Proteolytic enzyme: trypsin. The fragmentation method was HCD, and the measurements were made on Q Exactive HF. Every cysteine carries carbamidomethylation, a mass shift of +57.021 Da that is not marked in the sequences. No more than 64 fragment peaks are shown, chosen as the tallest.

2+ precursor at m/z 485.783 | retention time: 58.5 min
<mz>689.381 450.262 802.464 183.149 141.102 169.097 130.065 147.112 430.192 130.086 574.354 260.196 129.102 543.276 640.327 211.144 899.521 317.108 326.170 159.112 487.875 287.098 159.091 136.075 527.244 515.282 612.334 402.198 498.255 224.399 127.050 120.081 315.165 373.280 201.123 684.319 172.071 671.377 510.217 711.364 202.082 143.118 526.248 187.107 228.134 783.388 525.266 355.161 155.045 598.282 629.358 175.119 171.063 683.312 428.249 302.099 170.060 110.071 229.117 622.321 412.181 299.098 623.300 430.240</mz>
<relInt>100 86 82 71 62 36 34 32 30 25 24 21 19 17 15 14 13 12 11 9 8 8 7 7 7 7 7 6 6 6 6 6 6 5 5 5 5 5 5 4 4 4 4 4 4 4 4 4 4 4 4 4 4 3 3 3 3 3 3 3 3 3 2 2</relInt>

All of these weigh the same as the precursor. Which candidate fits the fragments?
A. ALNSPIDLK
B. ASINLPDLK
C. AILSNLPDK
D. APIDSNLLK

Answer: D

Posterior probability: 99%
Interpreted peaks:
| m/z | ion |
|---|---|
| 147.11 | y1 |
| 260.20 | y2 |
| 373.28 | y3 |
| 574.35 | y5 |
| 689.38 | y6 |
| 802.46 | y7 |
| 899.52 | y8 |
| 450.26 | y8(2+) |
| 169.10 | b2 |
| 598.28 | b6 |
| 711.36 | b7 |
| 129.10 | y1-H2O |
| 130.09 | y1-NH3 |
| 141.10 | a2 |
| 183.15 | int(PI-CO) |
| 201.12 | int(ID-CO) |
| 202.08 | int(SN) |
| 211.14 | int(PI) |
| 228.13 | int(NL) |
| 229.12 | int(ID) |
| 299.10 | int(DSN-H2O) |
| 315.17 | int(SNL) |
| 317.11 | int(DSN) |
| 326.17 | int(PID) |
| 428.25 | int(SNLL) |
| 430.19 | int(IDSN) |
| 527.24 | int(PIDSN) |
| 640.33 | int(PIDSNL) |